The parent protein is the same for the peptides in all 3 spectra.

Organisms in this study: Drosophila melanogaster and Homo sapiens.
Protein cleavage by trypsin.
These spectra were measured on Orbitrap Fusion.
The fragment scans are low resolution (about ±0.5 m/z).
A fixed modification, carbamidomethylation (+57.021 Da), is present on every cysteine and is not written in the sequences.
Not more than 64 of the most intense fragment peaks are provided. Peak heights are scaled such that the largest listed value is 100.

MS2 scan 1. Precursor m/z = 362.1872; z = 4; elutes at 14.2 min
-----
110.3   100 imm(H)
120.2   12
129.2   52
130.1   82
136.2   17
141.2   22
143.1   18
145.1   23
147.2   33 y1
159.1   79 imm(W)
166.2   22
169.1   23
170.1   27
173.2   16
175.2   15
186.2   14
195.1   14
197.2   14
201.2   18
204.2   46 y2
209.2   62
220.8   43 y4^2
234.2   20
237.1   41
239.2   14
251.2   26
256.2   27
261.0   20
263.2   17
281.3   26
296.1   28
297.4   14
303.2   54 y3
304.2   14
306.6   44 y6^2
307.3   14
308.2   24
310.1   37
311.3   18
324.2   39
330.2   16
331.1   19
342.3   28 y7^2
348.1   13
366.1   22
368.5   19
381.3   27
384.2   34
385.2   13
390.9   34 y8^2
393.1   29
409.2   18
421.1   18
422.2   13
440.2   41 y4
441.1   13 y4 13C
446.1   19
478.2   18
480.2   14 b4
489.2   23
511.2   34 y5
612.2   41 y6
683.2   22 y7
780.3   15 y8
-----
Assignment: NDIHWPATAHVGK 99%

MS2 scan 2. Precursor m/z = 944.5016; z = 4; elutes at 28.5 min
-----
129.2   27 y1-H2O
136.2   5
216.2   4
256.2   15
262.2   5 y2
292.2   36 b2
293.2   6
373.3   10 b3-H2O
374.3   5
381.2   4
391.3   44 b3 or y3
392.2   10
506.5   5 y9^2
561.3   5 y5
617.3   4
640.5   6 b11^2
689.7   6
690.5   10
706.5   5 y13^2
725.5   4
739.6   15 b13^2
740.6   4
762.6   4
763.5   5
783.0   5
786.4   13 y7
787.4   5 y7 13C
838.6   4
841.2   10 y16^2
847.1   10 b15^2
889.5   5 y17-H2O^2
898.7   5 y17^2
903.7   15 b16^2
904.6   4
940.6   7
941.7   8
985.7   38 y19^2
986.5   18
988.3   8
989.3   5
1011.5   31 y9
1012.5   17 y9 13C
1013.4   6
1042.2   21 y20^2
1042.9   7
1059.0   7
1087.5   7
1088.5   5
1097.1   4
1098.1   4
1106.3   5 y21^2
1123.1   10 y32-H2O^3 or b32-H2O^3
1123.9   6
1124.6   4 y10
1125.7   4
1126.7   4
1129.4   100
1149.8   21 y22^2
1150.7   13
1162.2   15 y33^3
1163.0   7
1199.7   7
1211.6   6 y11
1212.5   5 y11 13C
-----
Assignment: YKVPDGYKAEQVVSQLSSDGVLTVSIPKPQAVEDK 99%

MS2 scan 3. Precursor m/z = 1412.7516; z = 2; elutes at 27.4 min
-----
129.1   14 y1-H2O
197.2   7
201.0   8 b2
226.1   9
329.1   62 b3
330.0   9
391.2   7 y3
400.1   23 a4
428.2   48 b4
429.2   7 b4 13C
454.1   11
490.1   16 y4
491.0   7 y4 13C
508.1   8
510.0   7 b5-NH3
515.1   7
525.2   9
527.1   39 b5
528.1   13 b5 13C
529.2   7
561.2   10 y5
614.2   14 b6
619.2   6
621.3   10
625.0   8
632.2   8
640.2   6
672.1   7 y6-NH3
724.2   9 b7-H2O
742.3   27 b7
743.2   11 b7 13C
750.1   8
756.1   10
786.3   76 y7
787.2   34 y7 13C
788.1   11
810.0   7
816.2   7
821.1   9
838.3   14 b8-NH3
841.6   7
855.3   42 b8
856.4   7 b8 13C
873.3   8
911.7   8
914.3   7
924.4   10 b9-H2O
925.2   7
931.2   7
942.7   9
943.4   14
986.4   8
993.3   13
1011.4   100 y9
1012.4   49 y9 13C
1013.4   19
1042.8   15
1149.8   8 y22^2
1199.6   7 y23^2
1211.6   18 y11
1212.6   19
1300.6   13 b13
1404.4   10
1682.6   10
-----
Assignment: AEQVVSQLSSDGVLTVSIPKPQAVEDK 99%

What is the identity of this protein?
Heat shock protein 26 (Hsp26, P02517, Drosophila melanogaster).

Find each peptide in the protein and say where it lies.
NDIHWPATAHVGK (74-86), YKVPDGYKAEQVVSQLSSDGVLTVSIPKPQAVEDK (136-170), AEQVVSQLSSDGVLTVSIPKPQAVEDK (144-170).

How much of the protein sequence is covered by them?
The covered part amounts to 48 of 208 residues (23%).